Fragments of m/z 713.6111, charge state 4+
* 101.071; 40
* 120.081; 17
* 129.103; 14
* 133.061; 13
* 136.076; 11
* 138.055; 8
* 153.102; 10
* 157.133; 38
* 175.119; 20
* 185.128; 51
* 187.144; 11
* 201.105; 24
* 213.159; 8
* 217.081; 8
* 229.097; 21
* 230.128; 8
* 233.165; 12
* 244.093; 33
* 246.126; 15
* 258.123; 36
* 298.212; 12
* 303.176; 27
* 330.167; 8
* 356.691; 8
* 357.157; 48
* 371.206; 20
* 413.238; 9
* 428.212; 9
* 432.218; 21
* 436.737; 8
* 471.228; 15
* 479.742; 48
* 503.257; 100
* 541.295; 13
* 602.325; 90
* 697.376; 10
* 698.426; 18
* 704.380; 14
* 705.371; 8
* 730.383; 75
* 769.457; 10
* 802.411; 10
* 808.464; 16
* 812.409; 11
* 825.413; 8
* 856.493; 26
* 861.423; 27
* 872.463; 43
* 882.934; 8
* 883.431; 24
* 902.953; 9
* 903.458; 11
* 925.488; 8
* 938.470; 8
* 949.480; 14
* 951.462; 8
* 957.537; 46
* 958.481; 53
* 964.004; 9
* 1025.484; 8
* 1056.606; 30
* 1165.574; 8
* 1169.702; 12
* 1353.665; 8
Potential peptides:
1) ALIDQGVDILTQHTDTTAPMQVAEQR (99%)
Modifications: none
Theoretical neutral mass: 2850.4182 Da
Bond coverage: 14 of 25
Order taken from the database: A1-L2, G6-D8, L10-A18
Fragment ions: {"Imm-Q": 101.071, "a2": 157.133, "y1": 175.119, "b2": 185.128, "internal TD": 217.081, "internal DQ": 244.093, "b3": 298.212, "y2": 303.176, "y6-H2O 2+": 356.691, "internal PMQ": 357.157, "b4": 413.238, "internal QVAE": 428.212, "y3": 432.218, "y8-NH3 2+": 471.228, "y8 2+": 479.742, "y4": 503.257, "b5": 541.295, "y5": 602.325, "y6": 730.383, "b8": 812.409, "y7": 861.423, "b17-H2O 2+": 902.953, "b17-H2O 2+ M+1": 903.458, "b9": 925.488, "b18-H2O 2+": 938.470, "y8": 958.481}
Apparently also in the isolation window: WAIVTSAPIELAR (2+, m/z 713.91): b2 258.123, b3 371.206, y7 769.457, y9 957.537, y10 1056.606

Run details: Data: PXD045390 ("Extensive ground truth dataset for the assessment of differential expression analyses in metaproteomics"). Cleavage enzyme: trypsin. MS/MS on Orbitrap Exploris 480, fragmentation by HCD.